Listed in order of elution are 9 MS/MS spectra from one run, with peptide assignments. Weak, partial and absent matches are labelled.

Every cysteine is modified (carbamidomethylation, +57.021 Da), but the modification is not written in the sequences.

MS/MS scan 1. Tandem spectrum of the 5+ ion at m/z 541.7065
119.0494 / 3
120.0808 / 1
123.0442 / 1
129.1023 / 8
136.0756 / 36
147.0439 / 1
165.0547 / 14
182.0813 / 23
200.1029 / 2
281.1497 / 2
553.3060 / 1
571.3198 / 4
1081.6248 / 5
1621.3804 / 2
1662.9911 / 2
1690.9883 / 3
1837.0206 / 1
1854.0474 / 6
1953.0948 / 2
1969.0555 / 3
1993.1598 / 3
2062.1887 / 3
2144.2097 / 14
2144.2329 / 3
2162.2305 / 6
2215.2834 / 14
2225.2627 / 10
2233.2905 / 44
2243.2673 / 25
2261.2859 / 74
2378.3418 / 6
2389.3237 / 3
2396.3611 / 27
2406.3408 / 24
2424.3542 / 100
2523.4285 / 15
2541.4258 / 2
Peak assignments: 136.0756 Imm-Y, 182.0813 y1, 200.1029 b2, 281.1497 y2, 553.3060 b5-H2O, 571.3198 b5, 1081.6248 b18²⁺, 2144.2097 b18-H2O, 2162.2305 b18, 2233.2905 a19, 2243.2673 b19-H2O, 2261.2859 b19, 2396.3611 a20, 2406.3408 b20-H2O, 2424.3542 b20, 2523.4285 b21
Rank 1: AQKKDGKKRKRSRKESYSVYVY, 0.90
Calculated monoisotopic mass: 2703.4933 Da
Backbone bonds with an ion: 6 of 21
Residues the ladder does not order: A1-Q2, K3-D5, G6-S18

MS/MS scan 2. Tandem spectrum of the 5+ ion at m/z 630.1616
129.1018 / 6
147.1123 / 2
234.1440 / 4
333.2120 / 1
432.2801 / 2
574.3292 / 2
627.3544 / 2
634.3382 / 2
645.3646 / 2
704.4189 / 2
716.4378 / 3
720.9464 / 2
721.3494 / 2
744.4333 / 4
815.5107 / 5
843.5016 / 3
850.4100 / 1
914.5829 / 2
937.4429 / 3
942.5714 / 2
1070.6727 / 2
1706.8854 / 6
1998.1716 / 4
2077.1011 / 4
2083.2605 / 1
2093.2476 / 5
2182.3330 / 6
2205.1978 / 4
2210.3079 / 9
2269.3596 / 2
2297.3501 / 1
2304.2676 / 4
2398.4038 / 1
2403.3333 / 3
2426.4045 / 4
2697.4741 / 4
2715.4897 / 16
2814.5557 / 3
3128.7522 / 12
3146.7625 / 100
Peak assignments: none made
Rank 1: no reliable match

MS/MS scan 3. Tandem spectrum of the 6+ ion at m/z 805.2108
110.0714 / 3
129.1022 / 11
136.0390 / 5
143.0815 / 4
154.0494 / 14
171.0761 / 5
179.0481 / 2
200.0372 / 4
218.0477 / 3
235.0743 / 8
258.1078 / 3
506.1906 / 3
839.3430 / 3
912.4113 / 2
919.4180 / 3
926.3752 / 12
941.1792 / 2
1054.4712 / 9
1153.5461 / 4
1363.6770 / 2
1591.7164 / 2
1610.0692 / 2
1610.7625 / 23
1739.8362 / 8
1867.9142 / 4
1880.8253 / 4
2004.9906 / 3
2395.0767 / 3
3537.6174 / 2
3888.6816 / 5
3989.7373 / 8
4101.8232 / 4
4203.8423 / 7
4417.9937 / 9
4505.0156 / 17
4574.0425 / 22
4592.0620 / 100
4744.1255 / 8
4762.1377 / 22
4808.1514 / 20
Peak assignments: none made
Rank 1: unidentified

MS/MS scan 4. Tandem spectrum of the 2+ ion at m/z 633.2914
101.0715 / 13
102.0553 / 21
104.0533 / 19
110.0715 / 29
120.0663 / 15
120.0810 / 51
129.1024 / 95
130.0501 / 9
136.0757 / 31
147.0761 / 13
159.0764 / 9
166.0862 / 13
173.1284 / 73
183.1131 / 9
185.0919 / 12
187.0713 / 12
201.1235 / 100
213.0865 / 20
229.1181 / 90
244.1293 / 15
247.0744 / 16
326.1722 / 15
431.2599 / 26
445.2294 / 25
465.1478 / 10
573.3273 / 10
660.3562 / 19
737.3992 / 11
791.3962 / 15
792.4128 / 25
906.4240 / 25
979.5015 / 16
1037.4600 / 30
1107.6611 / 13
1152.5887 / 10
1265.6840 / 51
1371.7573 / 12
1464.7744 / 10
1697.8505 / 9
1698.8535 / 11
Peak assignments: 102.0553 y1-H2O, 104.0533 Imm-M, 120.0663 y1, 201.1235 a2, 229.1181 b2, 326.1722 internal PDL, 445.2294 y4, 465.1478 internal MDMS, 573.3273 y5, 660.3562 y6, 791.3962 y7, 906.4240 y8, 1037.4600 y9
Rank 1: VEMDMSKPDLT, 0.99
Calculated monoisotopic mass: 1264.5679 Da
Backbone bonds with an ion: 7 of 10
Residues the ladder does not order: V1-E2, P8-L10

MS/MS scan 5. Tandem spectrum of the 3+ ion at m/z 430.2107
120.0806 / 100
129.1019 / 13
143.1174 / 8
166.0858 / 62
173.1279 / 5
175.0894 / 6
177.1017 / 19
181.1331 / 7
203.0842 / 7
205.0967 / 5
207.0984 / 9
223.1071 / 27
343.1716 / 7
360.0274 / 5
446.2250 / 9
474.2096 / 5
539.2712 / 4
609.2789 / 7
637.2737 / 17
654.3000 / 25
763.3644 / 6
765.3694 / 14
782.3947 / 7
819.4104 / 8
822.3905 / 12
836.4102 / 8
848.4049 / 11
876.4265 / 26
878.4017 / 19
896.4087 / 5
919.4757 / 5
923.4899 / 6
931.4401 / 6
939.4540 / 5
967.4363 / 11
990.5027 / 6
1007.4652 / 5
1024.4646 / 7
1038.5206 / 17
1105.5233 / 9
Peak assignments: 120.0806 Imm-F, 166.0858 y1, 175.0894 internal MA-CO, 203.0842 internal MA, 205.0967 y2-H2O, 223.1071 y2, 343.1716 b3, 474.2096 b4, 609.2789 a5, 637.2737 b5, 765.3694 b6, 878.4017 b7-H2O, 896.4087 b7, 1105.5233 b10-H2O
Rank 1: DARMYKMAVGF, 0.99
Calculated monoisotopic mass: 1287.6104 Da
Backbone bonds with an ion: 7 of 10
Residues the ladder does not order: D1-R3, A8-V9

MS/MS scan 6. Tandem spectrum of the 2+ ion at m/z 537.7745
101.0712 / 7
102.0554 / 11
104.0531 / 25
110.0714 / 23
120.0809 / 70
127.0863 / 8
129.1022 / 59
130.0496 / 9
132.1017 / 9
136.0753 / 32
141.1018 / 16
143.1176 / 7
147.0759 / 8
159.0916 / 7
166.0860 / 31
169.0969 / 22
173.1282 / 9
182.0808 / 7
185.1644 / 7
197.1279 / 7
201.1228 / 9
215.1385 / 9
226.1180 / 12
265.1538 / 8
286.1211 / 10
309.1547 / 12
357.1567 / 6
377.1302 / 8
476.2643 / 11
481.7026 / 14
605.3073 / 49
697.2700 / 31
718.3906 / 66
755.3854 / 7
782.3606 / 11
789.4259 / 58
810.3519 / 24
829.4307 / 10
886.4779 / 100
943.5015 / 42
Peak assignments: 102.0554 Imm-E, 104.0531 Imm-M, 132.1017 y1, 141.1018 internal PA-CO, 169.0969 internal PA, 226.1180 internal GPA, 286.1211 b3, 357.1567 b4, 476.2643 y4, 605.3073 y5, 718.3906 y6, 755.3854 b7, 789.4259 y7, 886.4779 y8, 943.5015 y9
Rank 1: MGPAIERMGL, 0.99
Calculated monoisotopic mass: 1073.5362 Da
Backbone bonds with an ion: 8 of 9
Residues the ladder does not order: M8-G9

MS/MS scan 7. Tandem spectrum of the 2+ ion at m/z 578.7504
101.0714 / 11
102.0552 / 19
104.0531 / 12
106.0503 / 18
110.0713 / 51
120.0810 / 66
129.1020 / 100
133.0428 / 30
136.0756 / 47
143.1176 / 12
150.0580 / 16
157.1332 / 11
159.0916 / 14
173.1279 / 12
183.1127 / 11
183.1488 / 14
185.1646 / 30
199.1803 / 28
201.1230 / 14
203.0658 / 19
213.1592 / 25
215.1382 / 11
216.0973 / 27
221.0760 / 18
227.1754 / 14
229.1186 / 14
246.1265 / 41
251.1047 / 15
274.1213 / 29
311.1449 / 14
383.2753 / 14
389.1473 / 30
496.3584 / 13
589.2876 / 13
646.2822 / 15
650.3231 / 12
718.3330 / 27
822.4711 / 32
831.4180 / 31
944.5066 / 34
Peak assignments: 106.0503 y1, 133.0428 Imm-C(cam), 136.0756 Imm-Y, 203.0658 y2-H2O, 216.0973 b2, 221.0760 y2, 646.2822 b6-NH3
Rank 1: NTNYGICLDS, 0.40

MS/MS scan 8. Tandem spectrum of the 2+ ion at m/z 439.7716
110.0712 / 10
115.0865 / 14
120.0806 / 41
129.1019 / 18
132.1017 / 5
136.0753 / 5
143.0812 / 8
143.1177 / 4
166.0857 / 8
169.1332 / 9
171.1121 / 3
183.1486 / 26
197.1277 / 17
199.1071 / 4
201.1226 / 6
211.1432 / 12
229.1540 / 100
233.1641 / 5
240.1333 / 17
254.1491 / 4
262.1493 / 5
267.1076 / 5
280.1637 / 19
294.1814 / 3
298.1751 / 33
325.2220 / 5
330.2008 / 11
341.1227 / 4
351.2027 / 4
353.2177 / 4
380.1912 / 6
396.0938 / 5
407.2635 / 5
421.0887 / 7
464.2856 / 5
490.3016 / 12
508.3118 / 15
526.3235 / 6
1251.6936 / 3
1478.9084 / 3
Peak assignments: 115.0865 a2, 132.1017 y1, 143.0812 b2, 211.1432 y2-H2O, 229.1540 y2, 240.1333 b3, 280.1637 internal PVT-H2O, 298.1751 internal PVT, 325.2220 a4, 330.2008 y3, 353.2177 b4, 407.2635 internal PIPV, 508.3118 y5-H2O, 526.3235 y5
Rank 1: AAPIPVTPI, 0.95
Calculated monoisotopic mass: 877.5273 Da
Backbone bonds with an ion: 6 of 8
Residues the ladder does not order: P5-V6

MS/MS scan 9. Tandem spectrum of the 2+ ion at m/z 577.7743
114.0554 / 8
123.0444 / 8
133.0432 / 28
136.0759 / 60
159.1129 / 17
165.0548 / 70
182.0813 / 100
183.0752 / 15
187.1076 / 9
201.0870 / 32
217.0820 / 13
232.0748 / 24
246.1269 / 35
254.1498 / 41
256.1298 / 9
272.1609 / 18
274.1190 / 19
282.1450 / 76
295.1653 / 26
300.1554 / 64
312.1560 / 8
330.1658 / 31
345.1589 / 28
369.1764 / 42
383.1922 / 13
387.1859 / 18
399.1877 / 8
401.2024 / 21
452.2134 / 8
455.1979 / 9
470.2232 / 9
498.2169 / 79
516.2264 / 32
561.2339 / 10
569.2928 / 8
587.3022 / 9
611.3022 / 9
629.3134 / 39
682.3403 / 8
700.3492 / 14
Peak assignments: none made
Rank 1: unassigned

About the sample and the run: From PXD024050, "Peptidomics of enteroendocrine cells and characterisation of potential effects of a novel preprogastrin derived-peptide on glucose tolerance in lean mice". The sample comes from Mus musculus. The peptides went into the measurement without being digested by a protease. Which instrument? Q Exactive.